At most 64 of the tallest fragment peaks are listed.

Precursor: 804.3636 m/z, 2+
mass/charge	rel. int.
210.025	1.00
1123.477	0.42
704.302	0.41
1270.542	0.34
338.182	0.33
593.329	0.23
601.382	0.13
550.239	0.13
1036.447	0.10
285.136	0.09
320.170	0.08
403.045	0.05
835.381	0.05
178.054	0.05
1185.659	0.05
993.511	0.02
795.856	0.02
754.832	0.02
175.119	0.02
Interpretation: VTHFSSNGLDSAC(+57.02)GR
Probability correct: 99%
Calculated mass: 1606.7158 Da | Order not shown by the fragments: S6-N7, G8-D10, S11-G14
Marked peaks:
ion	m/z
y1	175.12
int(HF)	285.14
b3-H2O	320.17
b3	338.18
y5	550.24
y13++	704.30
y14++	754.83
p-NH3++	795.86
y8	835.38
y10	1036.45
y11	1123.48
y12	1270.54

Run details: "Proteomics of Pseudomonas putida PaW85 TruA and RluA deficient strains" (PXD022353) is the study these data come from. Source organism: Pseudomonas putida KT2440. Experimental condition: strain: PaW85 (KT2440 isogenic); material: whole cells; genotype: rluA deletion; medium: M9 glucose + casamino acids; time: mid-log phase. Digestion of the proteins employed trypsin. Instrument = LTQ Orbitrap XL.